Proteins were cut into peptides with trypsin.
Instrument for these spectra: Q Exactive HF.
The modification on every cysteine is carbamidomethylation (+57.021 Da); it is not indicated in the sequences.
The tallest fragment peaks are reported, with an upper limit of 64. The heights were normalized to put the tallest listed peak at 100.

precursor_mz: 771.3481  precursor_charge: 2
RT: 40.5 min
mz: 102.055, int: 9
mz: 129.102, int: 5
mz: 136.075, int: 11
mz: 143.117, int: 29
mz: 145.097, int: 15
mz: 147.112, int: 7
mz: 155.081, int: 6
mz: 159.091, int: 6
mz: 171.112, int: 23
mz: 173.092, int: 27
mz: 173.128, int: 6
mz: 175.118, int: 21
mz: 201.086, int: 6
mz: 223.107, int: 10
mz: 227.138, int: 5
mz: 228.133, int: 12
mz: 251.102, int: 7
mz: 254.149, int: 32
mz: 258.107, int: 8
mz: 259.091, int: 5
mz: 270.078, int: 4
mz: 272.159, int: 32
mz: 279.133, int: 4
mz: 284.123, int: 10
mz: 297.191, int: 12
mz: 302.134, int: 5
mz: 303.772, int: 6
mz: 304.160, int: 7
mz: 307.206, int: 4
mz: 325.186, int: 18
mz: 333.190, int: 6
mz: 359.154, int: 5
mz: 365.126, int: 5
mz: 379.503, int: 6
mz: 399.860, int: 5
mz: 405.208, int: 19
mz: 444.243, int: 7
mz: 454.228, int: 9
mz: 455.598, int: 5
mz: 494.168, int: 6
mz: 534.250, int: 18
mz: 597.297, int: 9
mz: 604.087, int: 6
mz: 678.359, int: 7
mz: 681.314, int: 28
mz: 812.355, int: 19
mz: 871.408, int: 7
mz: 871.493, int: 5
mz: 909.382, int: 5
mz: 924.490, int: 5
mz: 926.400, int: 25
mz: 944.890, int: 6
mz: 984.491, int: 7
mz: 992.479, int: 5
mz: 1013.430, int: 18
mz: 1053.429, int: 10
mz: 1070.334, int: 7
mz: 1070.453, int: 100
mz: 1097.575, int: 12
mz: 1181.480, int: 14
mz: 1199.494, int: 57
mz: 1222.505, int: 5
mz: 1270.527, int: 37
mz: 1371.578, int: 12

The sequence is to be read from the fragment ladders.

The uncharged mass of the precursor at m/z 771.3481 (2+) is 1540.682 Da.

y fragments, read from the C-terminus, starting with one water and one proton (19.018):
y1 175.118: +156.100 = R
y2 304.160: +129.042 = E
y3 405.208: +101.048 = T
y4 534.250: +129.042 = E
y5 681.314: +147.064 = F
y6 812.355: +131.041 = M
y7 926.400: +114.045 = N
y8 1013.430: +87.030 = S
y9 1070.453: +57.023 = G
y10 1199.494: +129.041 = E
y11 1270.527: +71.033 = A
y12 1371.578: +101.051 = T
What remains between the final y ion and the whole peptide (MH+)? 170.11 = a mass that would fit A + V, or G + L/I

b-ion series, N-terminus onward, starting at 1.007 (a proton):
b2 171.112: +170.105 = a mass that would fit A + V, or G + L/I
b3 272.159: +101.047 = T

These singly charged ions give only part of the sequence: [170.105]TAEGSNMFETER.

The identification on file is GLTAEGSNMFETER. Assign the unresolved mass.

Gap 170.105 -> GL (170.106)
Its calculated mass is 1540.683 Da, and the precursor gives 1540.682.

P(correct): 0.99
Fragment ions:
y1	175.118
y2	304.160
y3	405.208
y4	534.250
y5	681.314
y6	812.355
y7	926.400
y8	1013.430
y9	1070.453
y10	1199.494
y11	1270.527
y12	1371.578
b2	171.112
b3	272.159
y9-NH3	1053.429
y10-H2O	1181.480
b3-H2O	254.149
b4-H2O	325.186
b5-H2O	454.228
a2	143.117
internal TA-CO	145.097
internal TA-H2O	155.081
internal TA	173.092
internal AE	201.086
internal AEG	258.107
internal TAE-H2O	284.123
internal TAE	302.134
internal TAEG	359.154
Imm-E	102.055